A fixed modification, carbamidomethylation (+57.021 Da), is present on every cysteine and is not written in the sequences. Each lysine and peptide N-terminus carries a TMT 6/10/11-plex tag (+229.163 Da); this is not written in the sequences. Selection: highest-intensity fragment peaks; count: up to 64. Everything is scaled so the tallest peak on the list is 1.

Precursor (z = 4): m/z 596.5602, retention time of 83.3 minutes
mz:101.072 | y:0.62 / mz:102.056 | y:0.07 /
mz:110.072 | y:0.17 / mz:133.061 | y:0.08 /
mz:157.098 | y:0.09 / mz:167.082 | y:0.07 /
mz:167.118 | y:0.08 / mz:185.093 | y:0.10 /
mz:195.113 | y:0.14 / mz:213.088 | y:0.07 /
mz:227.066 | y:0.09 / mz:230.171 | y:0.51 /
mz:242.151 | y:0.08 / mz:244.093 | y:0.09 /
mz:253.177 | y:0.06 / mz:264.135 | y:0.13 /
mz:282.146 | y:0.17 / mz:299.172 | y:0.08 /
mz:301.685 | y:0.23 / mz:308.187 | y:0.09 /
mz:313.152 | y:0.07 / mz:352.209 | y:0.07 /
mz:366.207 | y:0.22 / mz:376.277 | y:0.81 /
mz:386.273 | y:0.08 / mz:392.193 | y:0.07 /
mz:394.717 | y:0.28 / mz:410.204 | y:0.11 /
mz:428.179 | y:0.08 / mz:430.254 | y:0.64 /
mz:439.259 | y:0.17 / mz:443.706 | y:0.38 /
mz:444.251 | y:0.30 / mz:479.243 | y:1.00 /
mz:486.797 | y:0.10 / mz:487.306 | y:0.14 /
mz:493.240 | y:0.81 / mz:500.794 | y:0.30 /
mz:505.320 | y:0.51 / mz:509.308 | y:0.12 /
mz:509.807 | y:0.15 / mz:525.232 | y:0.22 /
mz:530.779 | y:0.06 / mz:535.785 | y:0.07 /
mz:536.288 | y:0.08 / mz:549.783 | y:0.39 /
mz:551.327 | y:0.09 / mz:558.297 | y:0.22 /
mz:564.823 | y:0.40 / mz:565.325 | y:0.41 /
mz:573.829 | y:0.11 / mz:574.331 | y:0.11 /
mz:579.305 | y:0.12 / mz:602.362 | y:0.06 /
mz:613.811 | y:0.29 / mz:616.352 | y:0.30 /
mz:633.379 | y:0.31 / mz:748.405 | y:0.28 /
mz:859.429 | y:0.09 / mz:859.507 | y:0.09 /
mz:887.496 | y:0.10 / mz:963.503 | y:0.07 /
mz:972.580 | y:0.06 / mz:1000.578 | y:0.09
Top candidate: RFS[+79.9663]EGVLQPPSQDQEK [secure, 99%]
Molecular formula: C95[13C]8H166N25[15N]2O35P
Calculated monoisotopic mass: 2382.1986 Da
Matched intensity: 72%
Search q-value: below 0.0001
Protein match: 182 kDa tankyrase-1-binding protein (Tnks1bp1, P58871)
Residues: 427-442
Protein's organism: Mus musculus
Residues whose order the peaks leave open: F2-G5, S11-Q12
Ion assignments:
101.072	imm. Q
102.056	imm. E
157.098	internal GV
167.082	internal PS-18
167.118	internal PP-28
185.093	internal PS
195.113	internal PP
230.171	tag ion
242.151	internal LQ
244.093	internal QD
264.135	internal PPS-18
282.146	internal PPS
301.685	b3-98^2
308.187	y3-18^2
313.152	internal PSQ
366.207	b4-98^2
376.277	y1
386.273	b1
394.717	b5-98^2
410.204	internal QPPS
428.179	internal PSQD
443.706	b5^2
444.251	b6-98^2
487.306	y2-18
493.240	b6^2
500.794	b7-98^2
505.320	y2
525.232	internal PPSQD
530.779	y7^2
549.783	b7^2
564.823	b8-98^2
565.325	b8-98^2 13C
579.305	y8^2
602.362	b3-98
613.811	b8^2
616.352	y3-17
633.379	y3
748.405	y4
887.496	b6-98
963.503	y6
1000.578	b7-98

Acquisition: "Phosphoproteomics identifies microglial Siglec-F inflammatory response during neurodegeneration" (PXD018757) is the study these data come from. The biological source of the sample is Mus musculus. Urea lysis, trypsin digestion, TMT 6/10-plex labelling, pTyr IP plus IMAC, pSer/pThr motif IP, high-pH fractionation, Fe-NTA; nanoLC-MS/MS on Q Exactive Plus/HF-X Orbitrap, HCD. Recorded for this sample: method: TMT labelled, phosphopeptide enrichment, LC-MS/MS. The protein sample was treated with trypsin for digestion. Frag. method: HCD.